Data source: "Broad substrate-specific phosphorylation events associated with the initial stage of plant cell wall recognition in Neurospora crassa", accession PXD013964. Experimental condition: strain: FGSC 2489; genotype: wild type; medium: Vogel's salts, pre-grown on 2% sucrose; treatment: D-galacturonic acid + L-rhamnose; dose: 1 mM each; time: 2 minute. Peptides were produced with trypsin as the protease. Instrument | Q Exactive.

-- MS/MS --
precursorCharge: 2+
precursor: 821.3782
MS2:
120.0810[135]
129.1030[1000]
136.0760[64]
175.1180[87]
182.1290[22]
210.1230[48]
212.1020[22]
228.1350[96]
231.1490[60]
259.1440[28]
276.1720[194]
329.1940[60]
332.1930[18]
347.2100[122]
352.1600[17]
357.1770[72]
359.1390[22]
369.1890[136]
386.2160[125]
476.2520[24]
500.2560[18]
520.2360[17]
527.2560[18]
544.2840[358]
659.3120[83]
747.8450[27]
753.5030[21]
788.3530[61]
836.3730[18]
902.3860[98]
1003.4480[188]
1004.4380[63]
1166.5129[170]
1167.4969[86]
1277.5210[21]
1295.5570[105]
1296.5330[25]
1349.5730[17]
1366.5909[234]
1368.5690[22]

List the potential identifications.
* FKAEYTNEDGTPNR (confident)

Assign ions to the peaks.
120.08 = Imm-F | 136.08 = Imm-Y | 175.12 = y1 | 212.10 = int PN | 259.14 = b2-NH3 | 276.17 = b2 | 329.19 = b3-H2O | 347.21 = b3 | 369.19 = y3-NH3 | 386.22 = y3 | 476.25 = b4 | 527.26 = y5-NH3 | 544.28 = y5 | 659.31 = y6 | 747.85 = y13++ | 788.35 = y7 | 1003.45 = y9 | 1166.51 = y10 | 1295.56 = y11 | 1349.57 = y12-NH3 | 1366.59 = y12

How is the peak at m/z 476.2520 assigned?
m/z: 476.2520 | Ion: b4 | Description: the first 4 residues (FKAE), charge 1+

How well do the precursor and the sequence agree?
The theoretical value, m/z 821.3788, yields a relative error of -0.7 ppm.

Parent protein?
DNA-directed RNA polymerases I, II, and III subunit RPABC1 (NCU05305, Q7S8Z5), residues 47 to 60.

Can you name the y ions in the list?
y1, y3, y5, y6, y7, y9, y10, y11, y12 and y13.